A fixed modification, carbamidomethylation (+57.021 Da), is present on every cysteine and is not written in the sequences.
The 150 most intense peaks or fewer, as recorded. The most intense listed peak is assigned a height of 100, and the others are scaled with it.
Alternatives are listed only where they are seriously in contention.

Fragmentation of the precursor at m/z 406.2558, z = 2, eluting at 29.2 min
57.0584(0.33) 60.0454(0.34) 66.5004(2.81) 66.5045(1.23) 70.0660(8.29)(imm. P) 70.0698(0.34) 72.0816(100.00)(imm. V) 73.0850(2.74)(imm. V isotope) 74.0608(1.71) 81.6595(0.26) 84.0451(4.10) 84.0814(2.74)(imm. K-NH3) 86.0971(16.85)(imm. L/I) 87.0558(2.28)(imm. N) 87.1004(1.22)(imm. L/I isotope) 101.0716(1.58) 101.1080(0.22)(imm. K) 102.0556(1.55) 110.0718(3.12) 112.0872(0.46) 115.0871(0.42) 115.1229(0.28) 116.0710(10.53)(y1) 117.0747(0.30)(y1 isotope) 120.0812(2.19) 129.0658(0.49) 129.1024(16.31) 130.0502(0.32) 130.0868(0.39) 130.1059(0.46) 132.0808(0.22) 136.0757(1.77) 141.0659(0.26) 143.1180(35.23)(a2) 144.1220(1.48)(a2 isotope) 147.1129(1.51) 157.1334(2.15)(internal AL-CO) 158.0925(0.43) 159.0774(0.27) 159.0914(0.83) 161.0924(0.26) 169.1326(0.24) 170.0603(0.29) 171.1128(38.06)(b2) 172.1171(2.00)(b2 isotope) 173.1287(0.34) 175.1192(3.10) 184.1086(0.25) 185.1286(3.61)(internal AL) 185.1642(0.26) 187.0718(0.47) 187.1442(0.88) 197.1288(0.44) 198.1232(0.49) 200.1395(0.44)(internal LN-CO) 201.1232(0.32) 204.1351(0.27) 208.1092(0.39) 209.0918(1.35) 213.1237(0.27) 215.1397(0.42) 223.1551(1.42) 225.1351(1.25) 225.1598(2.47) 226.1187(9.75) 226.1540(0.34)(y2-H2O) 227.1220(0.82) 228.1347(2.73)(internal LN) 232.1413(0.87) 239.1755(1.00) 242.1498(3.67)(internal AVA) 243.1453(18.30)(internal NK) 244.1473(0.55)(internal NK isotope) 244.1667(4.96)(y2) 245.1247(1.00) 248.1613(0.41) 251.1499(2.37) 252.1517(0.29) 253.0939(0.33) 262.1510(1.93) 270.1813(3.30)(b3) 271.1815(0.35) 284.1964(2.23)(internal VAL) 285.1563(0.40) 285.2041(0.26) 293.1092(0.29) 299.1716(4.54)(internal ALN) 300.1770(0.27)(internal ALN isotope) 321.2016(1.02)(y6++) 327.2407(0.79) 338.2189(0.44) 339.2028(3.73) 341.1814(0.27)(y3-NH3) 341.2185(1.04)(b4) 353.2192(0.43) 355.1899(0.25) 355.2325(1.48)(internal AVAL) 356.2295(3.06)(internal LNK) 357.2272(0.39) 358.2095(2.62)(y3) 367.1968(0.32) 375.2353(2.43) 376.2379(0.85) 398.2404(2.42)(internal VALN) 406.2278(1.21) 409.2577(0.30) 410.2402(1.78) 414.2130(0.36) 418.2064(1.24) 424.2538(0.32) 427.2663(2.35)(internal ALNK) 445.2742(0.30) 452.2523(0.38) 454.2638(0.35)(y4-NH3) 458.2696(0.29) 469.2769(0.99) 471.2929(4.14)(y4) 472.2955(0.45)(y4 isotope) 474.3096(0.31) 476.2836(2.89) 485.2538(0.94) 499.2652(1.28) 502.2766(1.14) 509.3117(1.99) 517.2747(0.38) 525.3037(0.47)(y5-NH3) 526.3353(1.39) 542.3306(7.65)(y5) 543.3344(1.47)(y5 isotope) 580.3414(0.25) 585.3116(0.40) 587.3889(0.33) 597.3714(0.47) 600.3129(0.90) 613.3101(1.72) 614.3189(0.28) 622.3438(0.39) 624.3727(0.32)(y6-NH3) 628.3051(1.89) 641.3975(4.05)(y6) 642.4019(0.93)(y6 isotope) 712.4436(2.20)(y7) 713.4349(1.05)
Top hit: VAVALNKP
Confidence in the match: 99%
Close rivals: n/a
Modified residues: none; Molecular formula: C37H66N10O10; Bond coverage: 7 of 7; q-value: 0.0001; Source protein: Transcription antitermination protein NusB (nusB, Q1D350); Residues: 133-140; Taxon: Myxococcus xanthus; Measured neutral mass: 810.497 Da; Residues the ladder does not order: none
Probably co-isolated: GRVEGELTLSR [z=3] - 175.1192 [y1] | 262.1510 [y2] | 375.2353 [y3] | 476.2836 [y4] | 499.2652 [b5] | 628.3051 [b6]

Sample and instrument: Origin (species): Myxococcus xanthus DK 1622. Experimental condition: strain: DK1622 derivative. Proteins were cut into peptides with trypsin. For these measurements the instrument was Q Exactive.